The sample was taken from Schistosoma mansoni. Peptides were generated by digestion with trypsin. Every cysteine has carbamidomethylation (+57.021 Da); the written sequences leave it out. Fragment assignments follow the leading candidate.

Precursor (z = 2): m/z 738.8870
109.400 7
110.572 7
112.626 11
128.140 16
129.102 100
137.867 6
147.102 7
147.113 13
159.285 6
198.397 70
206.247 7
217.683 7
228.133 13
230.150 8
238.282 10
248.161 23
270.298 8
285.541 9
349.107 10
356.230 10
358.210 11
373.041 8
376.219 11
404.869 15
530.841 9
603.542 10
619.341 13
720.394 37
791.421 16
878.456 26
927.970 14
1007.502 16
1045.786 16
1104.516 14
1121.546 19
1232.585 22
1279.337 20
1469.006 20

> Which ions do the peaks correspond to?
147.113 is y1 | 248.161 is y2 | 376.219 is y3 | 619.341 is y6 | 720.394 is y7 | 791.421 is y8 | 878.456 is y9 | 1007.502 is y10 | 1121.546 is y11 | 356.230 is b3 | 129.102 is y1-H2O | 230.150 is y2-H2O | 358.210 is y3-H2O | 1104.516 is y11-NH3 | 1232.585 is y12-NH3

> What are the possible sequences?
KVQNESATGSVQTK (confident)

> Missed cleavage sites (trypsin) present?
The count is 1, after K1.

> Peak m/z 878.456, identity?
The peak at m/z 878.456 is assigned to y9, which represents the last 9 residues (SATGSVQTK), charge 1+.

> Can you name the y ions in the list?
y1, y2, y3, y6, y7, y8, y9, y10 and y11.